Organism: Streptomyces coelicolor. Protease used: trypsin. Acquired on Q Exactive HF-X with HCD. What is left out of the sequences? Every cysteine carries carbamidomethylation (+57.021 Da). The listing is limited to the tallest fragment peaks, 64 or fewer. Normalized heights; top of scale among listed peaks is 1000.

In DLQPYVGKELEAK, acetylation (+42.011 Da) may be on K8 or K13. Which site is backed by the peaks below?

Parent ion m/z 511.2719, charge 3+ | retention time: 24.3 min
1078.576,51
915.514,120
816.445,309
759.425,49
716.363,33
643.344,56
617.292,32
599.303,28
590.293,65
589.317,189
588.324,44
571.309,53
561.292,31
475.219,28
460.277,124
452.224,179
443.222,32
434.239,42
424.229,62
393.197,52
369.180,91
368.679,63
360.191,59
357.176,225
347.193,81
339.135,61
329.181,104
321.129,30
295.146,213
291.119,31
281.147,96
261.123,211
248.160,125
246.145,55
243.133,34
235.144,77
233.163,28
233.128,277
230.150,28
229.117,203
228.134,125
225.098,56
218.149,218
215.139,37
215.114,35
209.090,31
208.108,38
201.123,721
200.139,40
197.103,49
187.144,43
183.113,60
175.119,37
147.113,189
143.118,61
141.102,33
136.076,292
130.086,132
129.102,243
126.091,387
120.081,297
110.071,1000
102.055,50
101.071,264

The residue carrying it is K8: DLQPYVGK[+42.0106]ELEAK. A modification at K8 accounts for y1+ at 147.113, y2+ at 218.149 and y5+ at 589.317, whereas one at K13 does not.

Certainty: 0.99
Peak identities: a2+ (201.123) | imm. K(ac)-NH3 (126.091) | y7+ (816.445) | imm. Y (136.076) | imm. Q (101.071) | y1-H2O+ (129.102) | b3+ (357.176) | y2+ (218.149) | b2+ (229.117) | y1+ (147.113) | y5+ (589.317) | y1-NH3+ (130.086) | y4+ (460.277) | y8+ (915.514) | a3+ (329.181) | y3+ (347.193) | imm. K(ac) (143.118) | int PYV (360.191) | y11-H2O++ (643.344) | y5-H2O+ (571.309) | y9+ (1078.576) | imm. E (102.055) | y6+ (759.425) | y10++ (588.324) | y2-H2O+ (200.139) | b6+ (716.363) | b5+ (617.292)